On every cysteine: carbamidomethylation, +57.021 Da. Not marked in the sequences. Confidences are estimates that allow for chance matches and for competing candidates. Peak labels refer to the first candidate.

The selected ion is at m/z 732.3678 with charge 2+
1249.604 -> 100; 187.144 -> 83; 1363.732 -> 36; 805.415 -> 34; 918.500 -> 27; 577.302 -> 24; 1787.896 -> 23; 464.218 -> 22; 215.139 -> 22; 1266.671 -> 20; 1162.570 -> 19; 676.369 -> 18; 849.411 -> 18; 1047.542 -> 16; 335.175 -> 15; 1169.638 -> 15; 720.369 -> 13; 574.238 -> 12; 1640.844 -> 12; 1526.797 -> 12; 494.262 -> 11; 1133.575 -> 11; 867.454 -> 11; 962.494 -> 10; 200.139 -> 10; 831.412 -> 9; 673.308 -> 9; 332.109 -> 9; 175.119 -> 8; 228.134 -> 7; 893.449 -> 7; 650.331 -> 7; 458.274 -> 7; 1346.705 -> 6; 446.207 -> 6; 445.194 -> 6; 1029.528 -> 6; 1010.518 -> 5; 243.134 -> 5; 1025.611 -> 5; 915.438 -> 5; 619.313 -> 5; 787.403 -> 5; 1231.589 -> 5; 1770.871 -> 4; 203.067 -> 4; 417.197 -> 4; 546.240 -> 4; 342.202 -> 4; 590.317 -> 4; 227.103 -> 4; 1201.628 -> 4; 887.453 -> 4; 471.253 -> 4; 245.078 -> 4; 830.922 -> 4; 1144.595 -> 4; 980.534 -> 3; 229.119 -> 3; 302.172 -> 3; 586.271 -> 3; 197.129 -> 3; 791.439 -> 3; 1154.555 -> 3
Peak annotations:
m/z 335.175: y3
m/z 464.218: y4
m/z 577.302: y5
m/z 676.369: y6
m/z 805.415: y7
m/z 918.500: y8
m/z 1047.542: y9
m/z 1162.570: y10
m/z 1249.604: y11
m/z 215.139: b2
m/z 302.172: b3
m/z 417.197: b4
m/z 546.240: b5
m/z 446.207: y4-H2O
m/z 787.403: y7-H2O
m/z 1029.528: y9-H2O
m/z 1231.589: y11-H2O
m/z 197.129: b2-H2O
m/z 187.144: a2
m/z 203.067: internal SD
m/z 229.119: internal EV
m/z 243.134: internal EL
m/z 245.078: internal DE
m/z 332.109: internal SDE
m/z 342.202: internal LEV
m/z 445.194: internal LSDE
Leading candidate: TLSDELEVIEGMK, 0.99
Modified residues: none | Elemental formula: C62H106N14O24S | Theoretical neutral mass: 1462.7225 Da | Order taken from the database: T1-L2, G11-K13

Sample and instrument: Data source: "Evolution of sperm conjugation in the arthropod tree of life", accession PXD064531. Digest: trypsin. The spectra were recorded on Orbitrap Fusion Lumos.